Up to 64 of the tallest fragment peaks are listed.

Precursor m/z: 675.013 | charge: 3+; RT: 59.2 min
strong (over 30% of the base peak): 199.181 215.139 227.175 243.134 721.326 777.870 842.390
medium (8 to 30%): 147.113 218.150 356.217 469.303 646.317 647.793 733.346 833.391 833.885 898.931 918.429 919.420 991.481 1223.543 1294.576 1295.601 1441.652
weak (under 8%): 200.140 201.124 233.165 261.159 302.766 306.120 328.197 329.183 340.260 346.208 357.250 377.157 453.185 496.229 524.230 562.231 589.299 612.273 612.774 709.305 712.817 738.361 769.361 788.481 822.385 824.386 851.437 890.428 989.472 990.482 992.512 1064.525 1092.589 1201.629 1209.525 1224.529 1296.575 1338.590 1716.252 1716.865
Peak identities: 147.113 y1+ +K; 218.150 y2+ +A; 346.208 y3+ +Q; 589.299 y6+ +GGE; 646.317 y7+ +G; 733.346 y8+ +S; 918.429 y10+ +GQ; 989.472 y11+ +A; 1223.543 y13+ +D(-h2o)H; 612.273 y13++; 1294.576 y14+ +A; 647.793 y14++; 1441.652 y15+ +F; 721.326 y15++; 777.870 y16++ +I; 842.390 y17++ +E; 898.931 y18++ +I; 227.175 b2+ +LL; 340.260 b3+ +I; 469.303 b4+ +E; 200.140 y2-H2O+; 201.124 y2-NH3+; 328.197 y3-H2O+; 329.183 y3-NH3+; 712.817 y15-NH3++; 769.361 y16-NH3++; 833.391 y17-H2O++; 890.428 y18-NH3++; 199.181 a2+; 215.139 internal-IE-CO; 233.165 internal-IF-CO; 243.134 internal-IE; 261.159 internal-IF; 306.120 internal-AD(-h2o)H; 356.217 internal-LIE; 377.157 internal-AD(-h2o)HA; 453.185 internal-FAD(-h2o)H; 833.885 y17-H2O++ 13C
Top hit: LLIEIFAD(-h2o)HAGQSGGGEQAK, probability 90%
Modified residues: dehydration on D8
Calculated monoisotopic mass: 2022.0171 Da
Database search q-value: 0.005
Stretches of unproven order: D8-H9, G11-Q12, G15-E17

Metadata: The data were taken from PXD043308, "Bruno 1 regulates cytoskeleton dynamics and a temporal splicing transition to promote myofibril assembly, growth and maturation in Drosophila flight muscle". The biological source of the sample is Drosophila melanogaster. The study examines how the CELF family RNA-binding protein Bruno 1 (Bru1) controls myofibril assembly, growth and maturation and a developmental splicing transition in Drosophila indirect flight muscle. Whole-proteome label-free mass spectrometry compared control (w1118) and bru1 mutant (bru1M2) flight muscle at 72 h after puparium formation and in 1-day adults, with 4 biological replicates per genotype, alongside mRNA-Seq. The protease used was trypsin. Precursors were fragmented using HCD; instrument: Q Exactive HF.